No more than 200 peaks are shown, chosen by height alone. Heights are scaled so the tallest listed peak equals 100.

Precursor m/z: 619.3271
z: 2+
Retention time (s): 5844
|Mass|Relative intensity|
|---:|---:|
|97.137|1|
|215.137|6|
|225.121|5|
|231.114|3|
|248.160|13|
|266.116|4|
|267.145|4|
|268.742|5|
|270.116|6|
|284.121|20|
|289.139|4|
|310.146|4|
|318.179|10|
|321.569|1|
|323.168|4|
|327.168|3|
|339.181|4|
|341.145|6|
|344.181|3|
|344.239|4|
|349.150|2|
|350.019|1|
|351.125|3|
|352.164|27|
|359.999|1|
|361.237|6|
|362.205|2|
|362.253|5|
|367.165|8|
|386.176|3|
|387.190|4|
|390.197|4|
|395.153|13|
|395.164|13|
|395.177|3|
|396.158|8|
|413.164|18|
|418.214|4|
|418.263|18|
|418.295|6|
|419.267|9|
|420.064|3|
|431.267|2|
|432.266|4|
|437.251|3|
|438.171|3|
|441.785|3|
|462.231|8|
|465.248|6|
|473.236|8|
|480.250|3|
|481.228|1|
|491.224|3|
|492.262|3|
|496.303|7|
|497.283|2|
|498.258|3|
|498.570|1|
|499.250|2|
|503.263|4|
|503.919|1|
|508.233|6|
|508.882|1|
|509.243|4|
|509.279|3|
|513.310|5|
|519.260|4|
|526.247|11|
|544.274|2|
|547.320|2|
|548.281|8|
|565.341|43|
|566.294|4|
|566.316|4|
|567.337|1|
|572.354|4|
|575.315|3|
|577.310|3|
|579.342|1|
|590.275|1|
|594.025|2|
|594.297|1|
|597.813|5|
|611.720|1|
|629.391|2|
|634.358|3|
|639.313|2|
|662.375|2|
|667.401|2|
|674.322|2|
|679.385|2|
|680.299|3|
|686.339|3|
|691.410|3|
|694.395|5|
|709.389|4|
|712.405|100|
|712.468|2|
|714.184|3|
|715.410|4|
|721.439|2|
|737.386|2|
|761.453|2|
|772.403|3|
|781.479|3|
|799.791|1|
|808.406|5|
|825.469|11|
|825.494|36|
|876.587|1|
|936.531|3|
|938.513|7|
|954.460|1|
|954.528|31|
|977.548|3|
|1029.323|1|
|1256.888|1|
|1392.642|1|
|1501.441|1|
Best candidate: [-17.0265]-QATELFFGITK
Assignment confidence: 99%
Modifications: cyclisation to pyroglutamate on the N-terminus
Calculated monoisotopic mass: 1236.6390 Da
Share of listed intensity explained: 56%
Bond coverage: 7 of 10
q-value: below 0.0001
Protein match: Probable coatomer subunit gamma (sec21, P87140)
Position in protein: 61-71
Species: Schizosaccharomyces pombe
Measured neutral mass: 1236.640 Da
Peak labels:
248.160: y2
361.237: y3
418.263: y4
565.341: y5
712.405: y6
825.494: y7
954.528: y8
284.121: b3
413.164: b4
526.247: b5
547.320: y5-H2O
694.395: y6-H2O
936.531: y8-H2O
266.116: b3-H2O
395.153: b4-H2O
508.233: b5-H2O
498.258: a5
215.137: int IT
318.179: int FGI
344.181: int TEL
352.164: int FFG
465.248: int LFFG
396.158: b4-H2O iso1
419.267: y4 iso1

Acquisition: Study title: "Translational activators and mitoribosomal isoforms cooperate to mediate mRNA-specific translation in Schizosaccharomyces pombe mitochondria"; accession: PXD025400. Source organism: Schizosaccharomyces pombe 927. Anti-cMyc immunoprecipitation from mitochondria (Mg2+), short SDS-PAGE migration, Coomassie staining, in-gel trypsin digestion; nanoElute C18 Aurora column 100 min gradient, timsTOF Pro PASEF DDA, m/z 100-1700. Digestion enzyme: trypsin. Acquisition instrument: timsTOF Pro.